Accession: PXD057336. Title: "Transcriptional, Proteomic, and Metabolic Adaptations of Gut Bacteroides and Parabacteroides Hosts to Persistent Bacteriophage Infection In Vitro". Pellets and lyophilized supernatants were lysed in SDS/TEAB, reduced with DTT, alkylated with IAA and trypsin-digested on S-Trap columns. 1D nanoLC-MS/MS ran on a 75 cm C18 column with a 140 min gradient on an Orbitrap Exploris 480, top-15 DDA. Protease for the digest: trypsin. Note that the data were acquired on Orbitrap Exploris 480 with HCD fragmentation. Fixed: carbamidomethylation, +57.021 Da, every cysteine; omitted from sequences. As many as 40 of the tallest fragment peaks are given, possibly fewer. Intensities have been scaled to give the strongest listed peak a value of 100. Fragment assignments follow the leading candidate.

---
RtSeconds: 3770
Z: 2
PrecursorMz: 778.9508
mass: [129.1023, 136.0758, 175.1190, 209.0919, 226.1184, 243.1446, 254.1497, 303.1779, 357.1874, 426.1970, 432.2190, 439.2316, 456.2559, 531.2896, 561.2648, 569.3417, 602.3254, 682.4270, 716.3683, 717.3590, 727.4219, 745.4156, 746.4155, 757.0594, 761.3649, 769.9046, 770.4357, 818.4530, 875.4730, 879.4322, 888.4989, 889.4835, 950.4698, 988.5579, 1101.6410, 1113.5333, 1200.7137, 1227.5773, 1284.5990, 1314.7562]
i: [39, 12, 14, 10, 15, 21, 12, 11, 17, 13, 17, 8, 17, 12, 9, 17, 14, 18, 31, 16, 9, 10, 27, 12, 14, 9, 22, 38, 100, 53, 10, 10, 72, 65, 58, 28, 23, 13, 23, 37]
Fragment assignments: 136.08 imm Y; 175.12 y1; 226.12 b2-NH3; 243.14 b2; 254.15 PGV internal; 357.19 b3; 439.23 b4-NH3; 456.26 b4; 569.34 b5; 682.43 b6; 770.44 precursor-NH3++; 818.45 y7; 875.47 y8; 988.56 y9; 1101.64 y10; 1200.71 y11; 1314.76 y12
Best hit: NKNVLLGPGVNIYR [very strong, 99%]
PTMs: none
Calculated mass: 1555.8835 Da
Error: +2.3 ppm
Intensity explained: 52%
Backbone bonds with an ion: 7 of 13
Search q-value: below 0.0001
Observed mass: 1555.887 Da
Residues whose order the peaks leave open: N1-K2, P8-Y13
Probable co-eluting peptide: ASLGNYAYNAVEAGR, 2+, precursor 778.38. Ions: 303.18 y3; 432.22 y4; 531.29 y5; 602.33 y6; 716.37 y7; 879.43 y8; 950.47 y9; 1113.53 y10; 1227.58 y11; 1284.60 y12